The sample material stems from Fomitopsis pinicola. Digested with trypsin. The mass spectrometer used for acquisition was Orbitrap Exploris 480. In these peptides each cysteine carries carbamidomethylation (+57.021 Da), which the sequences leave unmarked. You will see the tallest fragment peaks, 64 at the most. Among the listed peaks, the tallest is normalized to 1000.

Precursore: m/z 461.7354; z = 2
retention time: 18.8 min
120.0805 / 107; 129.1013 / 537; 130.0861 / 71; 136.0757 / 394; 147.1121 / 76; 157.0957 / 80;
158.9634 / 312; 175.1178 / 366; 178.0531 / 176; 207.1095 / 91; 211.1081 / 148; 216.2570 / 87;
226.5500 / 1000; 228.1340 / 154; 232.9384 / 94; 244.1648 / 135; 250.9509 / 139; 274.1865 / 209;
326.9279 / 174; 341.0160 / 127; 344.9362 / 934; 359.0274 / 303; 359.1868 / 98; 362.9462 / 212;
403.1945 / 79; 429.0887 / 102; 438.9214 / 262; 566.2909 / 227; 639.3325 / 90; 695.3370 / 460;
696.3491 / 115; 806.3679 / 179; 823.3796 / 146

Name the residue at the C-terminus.
That is arginine (R).

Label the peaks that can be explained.
y1 = 175.12, y2 = 274.19, y4 = 566.29, y5 = 695.34, y6 = 823.38, b2 = 228.13, y6-17 = 806.37, y6-18^2 = 403.19, b2-17 = 211.11, imm. Y = 136.08

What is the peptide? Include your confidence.
VQEYEVR
Reliability: very strong
Also possible: none

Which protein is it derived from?
aspartyl aminopeptidase (DAEQUDRAFT_724122, A0A165S6C5, Daedalea quercina), residues 399 to 405; it is shared, with other genes numbering 1.

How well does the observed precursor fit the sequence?
Calculated m/z 461.7351 implies an error of +0.7 ppm.

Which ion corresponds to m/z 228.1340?
The signal at m/z 228.1340 is annotated b2: the first 2 residues (VQ), charge 1+.

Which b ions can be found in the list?
b2.